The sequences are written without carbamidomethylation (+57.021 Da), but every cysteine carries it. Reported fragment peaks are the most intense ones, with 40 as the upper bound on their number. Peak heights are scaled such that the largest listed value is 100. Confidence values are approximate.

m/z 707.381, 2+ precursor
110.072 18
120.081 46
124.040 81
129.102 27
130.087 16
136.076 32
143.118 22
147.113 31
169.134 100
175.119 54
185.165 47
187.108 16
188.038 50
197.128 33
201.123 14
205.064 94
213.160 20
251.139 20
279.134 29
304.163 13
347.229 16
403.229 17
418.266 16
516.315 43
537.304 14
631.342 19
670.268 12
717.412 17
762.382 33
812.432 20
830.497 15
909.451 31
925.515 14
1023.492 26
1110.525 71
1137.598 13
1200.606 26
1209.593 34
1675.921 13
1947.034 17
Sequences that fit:
* IVEM(ox)LFQSGFVK - 75%
Observed mass: 1412.747 Da
Annotated peaks:
110.072 18 ?
120.081 46 immonium F
124.040 81 ?
129.102 27 y1-H2O
130.087 16 y1-NH3
136.076 32 ?
143.118 22 ?
147.113 31 y1
169.134 100 ?
175.119 54 ?
185.165 47 a2
187.108 16 ?
188.038 50 ?
197.128 33 ?
201.123 14 ?
205.064 94 ?
213.160 20 b2
251.139 20 ?
279.134 29 ?
304.163 13 ?
347.229 16 ?
403.229 17 ?
418.266 16 ?
516.315 43 ?
537.304 14 y5
631.342 19 ?
670.268 12 ?
717.412 17 ?
762.382 33 ?
812.432 20 y7
830.497 15 ?
909.451 31 ?
925.515 14 y8
1023.492 26 ?
1110.525 71 ?
1137.598 13 y10-CH4SO
1200.606 26 ?
1209.593 34 ?
1675.921 13 ?
1947.034 17 ?

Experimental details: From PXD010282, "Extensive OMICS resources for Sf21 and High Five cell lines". The study covers Spodoptera frugiperda and Trichoplusia ni. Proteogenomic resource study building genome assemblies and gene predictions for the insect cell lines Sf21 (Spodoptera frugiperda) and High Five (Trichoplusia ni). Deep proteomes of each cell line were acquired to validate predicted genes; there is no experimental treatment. Experimental condition: strain: Sf21; material: cells; extract: tryptic peptides, high pH reversed-phase prefractionated; method: MaxQuant Andromeda peak list, HCD FTMS. The proteins underwent trypsin digestion. The software merged each recognised isotope cluster into one peak at charge 1.